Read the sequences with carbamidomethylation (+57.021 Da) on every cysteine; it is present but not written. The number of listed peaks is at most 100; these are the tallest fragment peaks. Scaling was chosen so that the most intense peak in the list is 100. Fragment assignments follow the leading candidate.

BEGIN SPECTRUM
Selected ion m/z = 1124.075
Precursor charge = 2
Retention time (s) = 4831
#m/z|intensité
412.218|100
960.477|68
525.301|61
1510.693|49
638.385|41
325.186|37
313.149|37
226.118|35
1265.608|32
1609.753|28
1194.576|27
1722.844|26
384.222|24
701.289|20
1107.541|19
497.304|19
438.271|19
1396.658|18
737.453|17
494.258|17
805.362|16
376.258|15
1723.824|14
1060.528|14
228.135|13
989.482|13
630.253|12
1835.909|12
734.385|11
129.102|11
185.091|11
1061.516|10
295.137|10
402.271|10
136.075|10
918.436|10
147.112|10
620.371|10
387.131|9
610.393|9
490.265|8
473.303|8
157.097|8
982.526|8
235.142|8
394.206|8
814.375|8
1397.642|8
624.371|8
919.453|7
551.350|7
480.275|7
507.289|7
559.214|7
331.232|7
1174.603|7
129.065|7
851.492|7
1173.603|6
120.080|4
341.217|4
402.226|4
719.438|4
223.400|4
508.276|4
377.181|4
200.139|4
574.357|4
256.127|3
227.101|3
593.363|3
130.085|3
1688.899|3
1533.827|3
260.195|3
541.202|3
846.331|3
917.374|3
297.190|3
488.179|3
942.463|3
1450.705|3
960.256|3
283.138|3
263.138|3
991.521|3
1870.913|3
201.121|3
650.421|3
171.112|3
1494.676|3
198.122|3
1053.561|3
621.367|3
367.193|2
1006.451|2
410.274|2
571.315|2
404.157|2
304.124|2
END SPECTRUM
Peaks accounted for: y1 +K 147.11, y2 +I 260.20, y3 +A 331.23, y4 +A 402.27, y5 +A 473.30, y6 +T 574.36, y7 +C 734.39, y9 +PE 960.48, y10 +F 1107.54, y11 +S 1194.58, y12 +A 1265.61, y13 +M 1396.66, y14 +N 1510.69, y15 +V 1609.75, y16 +L 1722.84, y17 +I 1835.91, b2 +SP 185.09, b3 +Q 313.15, b4 +V 412.22, b5 +I 525.30, b6 +L 638.39, b7 +V 737.45, b8 +N 851.49, b9 +M 982.53, b10 +A 1053.56, y1-H2O 129.10, y1-NH3 130.09, y9-H2O 942.46, b3-H2O 295.14, b4-H2O 394.21, b5-H2O 507.29, b5-NH3 508.28, b6-H2O 620.37, b6-NH3 621.37, b7-H2O 719.44, a2 157.10, a4 384.22, a5 497.30, a6 610.39, int. PQ-CO 198.12, int. QV-CO 200.14, int. PQ 226.12, int. PE 227.10, int. QV 228.14, int. PQV 325.19, int. QVI 341.22, int. PEC 387.13, int. NMAS 404.16, int. PQVI 438.27, int. PECT 488.18, int. PQVIL 551.35, int. PECTA 559.21, int. PECTAA 630.25, int. PQVILV 650.42, immonium F 120.08
Candidates:
1. SPQVILVNMASFPECTAAAIK, probability 0.99
Molecular formula: C99H163N25O30S2 | Intensity explained: 76% | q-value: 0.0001 | Neutral mass: 2246.135 Da

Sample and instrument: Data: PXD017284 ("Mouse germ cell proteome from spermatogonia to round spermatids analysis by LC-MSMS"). In terms of species, the sample is from Mus musculus. Sample conditions: material: male germ cells; fraction: fraction 5. For digestion, trypsin was used. Measured on Q Exactive HF (HCD).